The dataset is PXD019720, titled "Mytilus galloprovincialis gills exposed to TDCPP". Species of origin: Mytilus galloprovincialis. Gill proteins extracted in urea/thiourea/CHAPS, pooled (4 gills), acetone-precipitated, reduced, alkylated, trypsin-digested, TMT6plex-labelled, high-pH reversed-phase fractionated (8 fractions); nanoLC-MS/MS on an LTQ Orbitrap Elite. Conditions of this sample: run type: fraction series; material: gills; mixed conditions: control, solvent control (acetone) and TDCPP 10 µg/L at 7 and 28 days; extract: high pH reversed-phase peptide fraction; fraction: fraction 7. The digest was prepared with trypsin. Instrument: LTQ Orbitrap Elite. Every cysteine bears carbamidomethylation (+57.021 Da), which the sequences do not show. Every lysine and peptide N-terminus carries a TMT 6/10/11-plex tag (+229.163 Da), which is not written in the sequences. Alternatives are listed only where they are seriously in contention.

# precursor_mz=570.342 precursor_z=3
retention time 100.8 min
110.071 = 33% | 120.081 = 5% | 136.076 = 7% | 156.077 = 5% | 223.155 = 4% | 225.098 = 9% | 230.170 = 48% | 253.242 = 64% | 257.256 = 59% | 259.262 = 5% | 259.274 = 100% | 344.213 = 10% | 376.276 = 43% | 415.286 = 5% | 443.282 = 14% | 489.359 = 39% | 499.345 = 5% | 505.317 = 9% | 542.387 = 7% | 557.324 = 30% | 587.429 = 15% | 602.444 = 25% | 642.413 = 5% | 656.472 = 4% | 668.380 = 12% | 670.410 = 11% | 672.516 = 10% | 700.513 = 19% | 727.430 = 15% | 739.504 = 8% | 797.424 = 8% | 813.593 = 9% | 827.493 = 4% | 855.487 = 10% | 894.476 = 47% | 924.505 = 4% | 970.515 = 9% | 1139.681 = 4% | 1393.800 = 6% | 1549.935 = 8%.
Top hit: NVNLGQN(+0.98)HILK, probability 0.98
Calculated monoisotopic mass: 1708.0037 Da | Explained intensity: 42% | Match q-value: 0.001 | From protein: Putative C1q domain containing protein MgC1q11 (MgC1q11, F0V448) | Protein's organism: Mytilus galloprovincialis | Order taken from the database: none
Annotation: Imm-H 110.071 | cleaved tag 230.170 | b(1) 344.213 | y(1) 376.276 | a(2) 415.286 | b(2) 443.282 | y(2) 489.359 | b(3) 557.324 | y(3) 602.444 | a(4) 642.413 | b(4) 670.410 | b(5) 727.430 | y(4) 739.504 | a(6) 827.493 | b(6) 855.487 | b(7) 970.515